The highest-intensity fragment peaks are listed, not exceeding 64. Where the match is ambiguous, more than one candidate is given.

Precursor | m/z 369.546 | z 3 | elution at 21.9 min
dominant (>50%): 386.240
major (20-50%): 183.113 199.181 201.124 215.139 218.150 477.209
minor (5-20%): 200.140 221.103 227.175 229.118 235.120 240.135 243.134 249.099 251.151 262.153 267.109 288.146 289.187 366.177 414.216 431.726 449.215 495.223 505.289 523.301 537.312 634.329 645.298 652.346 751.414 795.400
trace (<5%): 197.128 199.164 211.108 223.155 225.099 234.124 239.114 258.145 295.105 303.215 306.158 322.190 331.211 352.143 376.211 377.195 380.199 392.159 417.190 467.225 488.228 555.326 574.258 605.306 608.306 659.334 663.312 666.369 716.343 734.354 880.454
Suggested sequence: LLEVEHPAAK (0.99)
Mods: none; Formula: C50H83N13O15; Calculated monoisotopic mass: 1105.6132 Da
Peak annotations:
- 386.240: y4
- 201.124: y2-NH3
- 199.181: a2
- 218.150: y2
- 215.139: int(LE-CO)
- 240.135: int(PAA)
- 243.134: int(LE)
- 289.187: y3
- 267.109: int(EH)
- 249.099: int(EH-H2O)
- 523.301: y5
- 751.414: y7
- 235.120: int(HP)
- 366.177: int(VEH)
- 652.346: y6
- 495.223: int(EVEH)
- 634.329: y6-H2O
- 431.726: y8-H2O++
- 200.140: y2-H2O
- 229.118: int(EV)
- 227.175: b2
- 262.153: y5++
- 880.454: y8
- 377.195: int(HPAA)
- 211.108: int(EV-H2O)
- 376.211: y7++
- 239.114: int(EH-CO)
- 306.158: int(HPA)

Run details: This one is from Homo sapiens. Recorded for this sample: material: cells (anti-HA immunoprecipitate); genotype: HA-iRhom2 wild type; treatment: KRAS G12V expression; medium: DMEM high glucose with 10% FBS; extract: anti-HA pull-down, on-bead tryptic digest. Enzyme: trypsin. Run on Q Exactive, fragmented with HCD.